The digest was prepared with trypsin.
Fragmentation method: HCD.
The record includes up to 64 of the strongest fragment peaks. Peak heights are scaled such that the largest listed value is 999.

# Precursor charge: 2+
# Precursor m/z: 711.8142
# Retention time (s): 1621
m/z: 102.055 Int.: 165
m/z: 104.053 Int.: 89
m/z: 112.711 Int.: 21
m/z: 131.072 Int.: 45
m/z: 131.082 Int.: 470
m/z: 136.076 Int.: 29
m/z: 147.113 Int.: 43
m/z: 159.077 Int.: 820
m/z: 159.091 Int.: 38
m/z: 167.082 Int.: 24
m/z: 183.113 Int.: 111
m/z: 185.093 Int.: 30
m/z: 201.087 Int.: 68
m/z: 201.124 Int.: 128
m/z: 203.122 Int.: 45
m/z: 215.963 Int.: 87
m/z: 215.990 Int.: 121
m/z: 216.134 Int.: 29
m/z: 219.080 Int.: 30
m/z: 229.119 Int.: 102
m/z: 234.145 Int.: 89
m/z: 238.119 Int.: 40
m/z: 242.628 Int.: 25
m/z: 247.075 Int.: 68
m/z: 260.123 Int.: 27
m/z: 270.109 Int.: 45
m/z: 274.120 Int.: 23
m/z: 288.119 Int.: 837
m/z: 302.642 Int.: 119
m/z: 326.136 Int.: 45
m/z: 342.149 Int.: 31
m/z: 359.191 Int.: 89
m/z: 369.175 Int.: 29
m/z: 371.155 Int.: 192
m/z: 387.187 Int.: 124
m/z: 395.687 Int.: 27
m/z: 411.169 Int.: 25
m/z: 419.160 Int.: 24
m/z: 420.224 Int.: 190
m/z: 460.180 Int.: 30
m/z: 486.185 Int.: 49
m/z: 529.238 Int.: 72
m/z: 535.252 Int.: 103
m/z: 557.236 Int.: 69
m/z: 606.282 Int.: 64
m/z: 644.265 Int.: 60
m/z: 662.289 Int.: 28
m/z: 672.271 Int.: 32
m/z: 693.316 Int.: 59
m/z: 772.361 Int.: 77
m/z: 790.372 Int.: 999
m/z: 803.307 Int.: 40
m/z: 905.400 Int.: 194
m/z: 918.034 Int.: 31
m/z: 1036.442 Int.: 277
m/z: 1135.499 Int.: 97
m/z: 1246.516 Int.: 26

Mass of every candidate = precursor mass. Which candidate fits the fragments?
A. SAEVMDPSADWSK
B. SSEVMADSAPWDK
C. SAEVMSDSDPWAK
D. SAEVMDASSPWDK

Best fit: A

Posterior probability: 99%
Labelled peaks:
102.06	immonium E
104.05	immonium M
131.08	a2
147.11	y1
159.08	b2
159.09	immonium W
167.08	internal PS-H2O
185.09	internal PS
201.09	internal AE
201.12	internal EV-CO
216.13	y2-H2O
219.08	internal MD-CO
229.12	internal EV
234.15	y2
247.08	internal MD
260.12	a3
270.11	b3-H2O
274.12	internal WS
288.12	b3
359.19	a4
369.18	b4-H2O
371.16	internal DPSA
387.19	b4
395.69	y7^2+
420.22	y3
460.18	internal SADW
535.25	y4
557.24	internal PSADW
644.27	internal PSADWS
693.32	y6
772.36	y7-H2O
790.37	y7
905.40	y8
1036.44	y9
1135.50	y10